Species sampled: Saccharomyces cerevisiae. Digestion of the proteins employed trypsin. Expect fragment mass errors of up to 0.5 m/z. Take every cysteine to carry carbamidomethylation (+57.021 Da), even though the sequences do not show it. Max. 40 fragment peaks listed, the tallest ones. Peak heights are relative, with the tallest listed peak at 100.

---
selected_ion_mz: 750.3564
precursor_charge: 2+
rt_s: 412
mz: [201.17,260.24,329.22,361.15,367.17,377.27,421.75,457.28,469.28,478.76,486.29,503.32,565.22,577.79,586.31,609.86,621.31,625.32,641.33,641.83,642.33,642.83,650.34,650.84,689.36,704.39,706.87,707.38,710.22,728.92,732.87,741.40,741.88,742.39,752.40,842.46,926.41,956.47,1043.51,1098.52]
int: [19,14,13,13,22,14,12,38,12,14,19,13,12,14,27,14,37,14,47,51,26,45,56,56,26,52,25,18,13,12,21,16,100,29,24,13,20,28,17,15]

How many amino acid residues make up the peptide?
A total of 13 residues.

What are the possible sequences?
  SLQQSDHNSQDLK [99%]

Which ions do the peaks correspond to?
260.24 y2+
503.32 y4+
704.39 y6+
956.47 y8+
478.76 y8++
1043.51 y9+
586.31 y10++
650.34 y11++
706.87 y12++
201.17 b2+
329.22 b3+
457.28 b4+
486.29 y4-NH3+
641.33 b6-H2O+
741.40 precursor-H2O++

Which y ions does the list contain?
y2, y4, y6, y8, y9, y10, y11 and y12.

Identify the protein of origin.
Transcription initiation factor TFIID subunit 11 (TAF11, Q04226), residues 269 to 281.

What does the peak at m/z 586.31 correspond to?
Ion y10++ is the peak at m/z 586.31: the last 10 residues (QSDHNSQDLK), charge 2+.